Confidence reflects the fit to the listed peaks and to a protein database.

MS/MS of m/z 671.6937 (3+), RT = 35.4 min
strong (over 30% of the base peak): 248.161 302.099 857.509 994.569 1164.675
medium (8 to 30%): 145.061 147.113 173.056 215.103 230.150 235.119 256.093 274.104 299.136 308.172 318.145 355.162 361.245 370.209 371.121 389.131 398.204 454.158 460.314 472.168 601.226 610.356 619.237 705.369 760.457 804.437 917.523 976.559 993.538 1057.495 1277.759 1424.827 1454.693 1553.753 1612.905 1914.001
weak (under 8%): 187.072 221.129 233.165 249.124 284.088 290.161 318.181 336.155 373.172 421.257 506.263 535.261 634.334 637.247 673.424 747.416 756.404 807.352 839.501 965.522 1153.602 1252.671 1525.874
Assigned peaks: 857.509 y8, 1164.675 y11, 248.161 y2, 302.099 int N[+0.9840]GE, 994.569 y9, 361.245 y3, 147.113 y1, 1277.759 y12, 398.204 int PSNV, 1424.827 y13, 976.559 y9-H2O, 173.056 int N[+0.9840]G, 215.103 b2, 460.314 y4, 760.457 y7, 318.145 int STF-H2O, 1914.001 y18, 1454.693 b14, 1612.905 y15, 230.150 y2-H2O, 308.172 int GIH, 274.104 int GES, 1553.753 b15, 389.131 int N[+0.9840]GES, 299.136 int PSN, 145.061 int N[+0.9840]G-CO, 235.119 int HP, 256.093 int GES-H2O, 610.356 int PSNVVL, 187.072 int GE, 221.129 int TF-CO, 1525.874 y14, 284.088 int N[+0.9840]GE-H2O, 336.155 int STF, 249.124 int TF, 421.257 int IGIH, 673.424 y6, 318.181 int FIG, 839.501 y8-H2O
Leading candidate: VN[+0.9840]GESTFIGIHPSNVVLTK (98%)
Calculated mass: 2012.0579 Da
Matched intensity: 77%
Bonds covered: 16 of 18
Precursor neutral mass: 2012.059 Da

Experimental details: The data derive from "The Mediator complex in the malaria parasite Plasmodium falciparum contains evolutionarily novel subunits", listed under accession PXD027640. The sample comes from Plasmodium falciparum 3D7. Conditions of this sample: strain: 3D7; genotype: PfMed31 HA-tagged; treatment: bait: PfMed31-HA. Digested with trypsin. Recorded on Q Exactive.